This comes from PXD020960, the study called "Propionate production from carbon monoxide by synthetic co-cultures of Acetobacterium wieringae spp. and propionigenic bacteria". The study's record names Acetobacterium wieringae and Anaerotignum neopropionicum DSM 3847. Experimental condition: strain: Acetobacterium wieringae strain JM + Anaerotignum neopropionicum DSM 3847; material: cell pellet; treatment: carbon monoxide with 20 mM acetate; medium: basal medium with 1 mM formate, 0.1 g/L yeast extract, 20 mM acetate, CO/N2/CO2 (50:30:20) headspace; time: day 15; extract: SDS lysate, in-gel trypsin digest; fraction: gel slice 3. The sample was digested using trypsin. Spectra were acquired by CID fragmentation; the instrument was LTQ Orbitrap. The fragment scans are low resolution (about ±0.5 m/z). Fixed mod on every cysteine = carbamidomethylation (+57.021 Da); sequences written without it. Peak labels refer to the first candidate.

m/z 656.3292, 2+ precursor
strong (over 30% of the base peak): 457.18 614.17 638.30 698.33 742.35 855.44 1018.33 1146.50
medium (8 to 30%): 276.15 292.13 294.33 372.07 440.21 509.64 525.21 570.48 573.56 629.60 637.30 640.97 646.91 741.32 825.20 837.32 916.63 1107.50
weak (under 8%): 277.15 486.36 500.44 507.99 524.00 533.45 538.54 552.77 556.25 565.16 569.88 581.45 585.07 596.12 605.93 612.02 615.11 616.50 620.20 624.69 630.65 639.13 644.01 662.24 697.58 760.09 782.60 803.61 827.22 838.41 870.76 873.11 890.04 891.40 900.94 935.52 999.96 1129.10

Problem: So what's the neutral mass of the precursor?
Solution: 1310.644 Da [(m/z − 1.00728) × 2].

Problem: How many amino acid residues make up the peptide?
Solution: Number of residues: 10.

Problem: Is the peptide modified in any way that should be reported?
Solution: Negative.

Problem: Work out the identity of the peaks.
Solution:
y2+	294.33
y3+	457.18
y4+	570.48
y5+	698.33
b3+	372.07
b5+	614.17
b6+	742.35
b7+	855.44
b8+	1018.33
b9+	1146.50
y2-H2O+	276.15
y3-NH3+	440.21
b7-H2O+	837.32
b5+ iso1	615.11

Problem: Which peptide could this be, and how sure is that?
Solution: EIELEQLYQF (99%)

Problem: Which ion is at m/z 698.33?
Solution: Assignment for m/z 698.33: y5+, i.e. the last 5 residues (QLYQF), charge 1+.

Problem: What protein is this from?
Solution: Uncharacterized protein (CLNEO_28150, A0A136WBF0, Anaerotignum neopropionicum), residues 12 to 21.